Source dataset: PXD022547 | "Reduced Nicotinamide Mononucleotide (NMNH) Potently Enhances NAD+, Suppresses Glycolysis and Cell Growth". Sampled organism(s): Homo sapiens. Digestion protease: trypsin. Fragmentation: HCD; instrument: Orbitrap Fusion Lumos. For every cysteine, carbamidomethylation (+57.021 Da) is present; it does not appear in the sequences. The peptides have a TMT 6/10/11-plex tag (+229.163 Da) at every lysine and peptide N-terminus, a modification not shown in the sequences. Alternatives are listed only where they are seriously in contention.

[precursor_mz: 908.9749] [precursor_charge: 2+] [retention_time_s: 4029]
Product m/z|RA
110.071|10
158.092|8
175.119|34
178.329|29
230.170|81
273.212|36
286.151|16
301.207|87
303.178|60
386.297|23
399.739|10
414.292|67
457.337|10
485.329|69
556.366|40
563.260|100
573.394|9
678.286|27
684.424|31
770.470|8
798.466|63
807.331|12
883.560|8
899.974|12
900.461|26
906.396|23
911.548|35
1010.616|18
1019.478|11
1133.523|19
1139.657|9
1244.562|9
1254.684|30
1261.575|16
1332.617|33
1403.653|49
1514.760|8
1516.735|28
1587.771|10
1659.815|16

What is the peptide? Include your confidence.
ALAAQNIVEDMEQR
ID confidence: 0.99

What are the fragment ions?
y4 563.260, b1 301.207, cleaved tag 230.170, b3 485.329, b2 414.292, b6 798.466, y2 303.178, y12 1403.653, b4 556.366, a1 273.212, b7 911.548, y1 175.119, y11 1332.617, b5 684.424, b10 1254.684, y13 1516.735, y5 678.286, parent-NH3^2+ 900.461, a2 386.297, y7 906.396, y9 1133.523, b8 1010.616, y2-NH3 286.151, y10 1261.575, parent-H2O^2+ 899.974, y6 807.331, y8 1019.478, a3 457.337, b9 1139.657, y10-NH3 1244.562, b12 1514.760, a7 883.560, y1-NH3 158.092, a6 770.470

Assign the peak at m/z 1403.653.
The peak at m/z 1403.653 comes from y12, that is, the last 12 residues (AAQNIVEDMEQR), charge 1+.

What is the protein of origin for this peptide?
UDP-N-acetylhexosamine pyrophosphorylase (UAP1, Q16222), residues 229 to 242.